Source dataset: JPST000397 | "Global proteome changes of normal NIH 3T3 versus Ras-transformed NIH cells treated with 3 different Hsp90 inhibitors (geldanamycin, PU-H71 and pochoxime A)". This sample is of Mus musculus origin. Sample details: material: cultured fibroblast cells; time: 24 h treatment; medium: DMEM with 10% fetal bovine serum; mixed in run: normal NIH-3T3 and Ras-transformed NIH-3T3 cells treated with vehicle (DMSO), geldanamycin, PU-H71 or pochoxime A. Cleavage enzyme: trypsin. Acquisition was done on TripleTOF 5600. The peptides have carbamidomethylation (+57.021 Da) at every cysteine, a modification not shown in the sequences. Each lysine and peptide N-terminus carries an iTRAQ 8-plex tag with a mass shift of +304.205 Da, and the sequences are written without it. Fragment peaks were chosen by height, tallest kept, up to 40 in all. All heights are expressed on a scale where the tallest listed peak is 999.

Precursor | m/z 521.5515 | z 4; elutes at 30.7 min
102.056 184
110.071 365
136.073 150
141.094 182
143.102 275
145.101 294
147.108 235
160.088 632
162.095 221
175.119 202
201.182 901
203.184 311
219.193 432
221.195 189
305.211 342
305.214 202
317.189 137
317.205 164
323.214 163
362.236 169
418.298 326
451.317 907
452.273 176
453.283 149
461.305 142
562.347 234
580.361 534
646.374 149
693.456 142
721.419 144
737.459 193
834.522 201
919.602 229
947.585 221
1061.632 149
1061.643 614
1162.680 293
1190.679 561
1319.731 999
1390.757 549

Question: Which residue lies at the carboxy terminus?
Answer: Lysine [K].

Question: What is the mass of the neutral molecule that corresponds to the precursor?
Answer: 2082.177 Da. Working: subtract the proton mass 1.00728 from the m/z, then multiply by 4.

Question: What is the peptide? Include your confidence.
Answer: LRYPINEEALEK, probability 0.99

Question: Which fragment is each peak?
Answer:
1319.731 → b8
451.317 → y1
1061.643 → b6
1190.679 → b7
1390.757 → b9
580.361 → y2
305.211 → cleaved tag
418.298 → b1
562.347 → y2-H2O
919.602 → a5
947.585 → b5
834.522 → b4
737.459 → b3
102.056 → immonium E
136.073 → immonium Y
693.456 → y3

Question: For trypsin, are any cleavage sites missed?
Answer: The chain stayed uncut after R2, which makes 1.

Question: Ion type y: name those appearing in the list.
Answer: y1, y2 and y3.